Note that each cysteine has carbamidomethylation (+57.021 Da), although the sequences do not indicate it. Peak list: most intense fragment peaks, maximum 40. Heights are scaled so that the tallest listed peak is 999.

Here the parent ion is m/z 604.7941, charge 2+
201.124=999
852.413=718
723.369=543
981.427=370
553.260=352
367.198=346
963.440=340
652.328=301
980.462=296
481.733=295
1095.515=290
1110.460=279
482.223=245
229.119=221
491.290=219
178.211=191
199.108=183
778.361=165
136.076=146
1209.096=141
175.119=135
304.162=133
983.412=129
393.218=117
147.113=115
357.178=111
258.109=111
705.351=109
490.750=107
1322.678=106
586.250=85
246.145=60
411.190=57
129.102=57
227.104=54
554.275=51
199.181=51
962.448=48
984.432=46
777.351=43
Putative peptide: DLQEAVADGYK [99%]
Mods: none
Chemical formula: C52H81N13O20
Mass error: +1.3 ppm
Explained intensity: 64%
Bonds covered: 8 of 10
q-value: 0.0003
Source protein: Augmin complex subunit dgt3 (LOC113502465, A0A7E5WGL1)
Observed mass: 1207.574 Da
Stretches of unproven order: D1-L2, G9-Y10
Matched peaks: 129.102 y1-H2O | 136.076 imm(Y) | 147.113 y1 | 201.124 a2 | 229.119 b2 | 258.109 QE internal | 357.178 b3 | 367.198 y3 | 481.733 y9-H2O++ | 482.223 y4 | 553.260 y5 | 652.328 y6 | 705.351 y7-H2O | 723.369 y7 | 852.413 y8 | 962.448 y9-H2O | 963.440 y9-NH3 | 980.462 y9

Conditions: Organisms in this study: Spodoptera frugiperda and Trichoplusia ni. Recorded for this sample: strain: High Five; material: cells; extract: tryptic peptides, high pH reversed-phase prefractionated; method: MaxQuant Andromeda peak list, HCD FTMS. Cleaved with trypsin. Processing: isotope clusters collapsed and converted to charge 1; other peaks left as measured.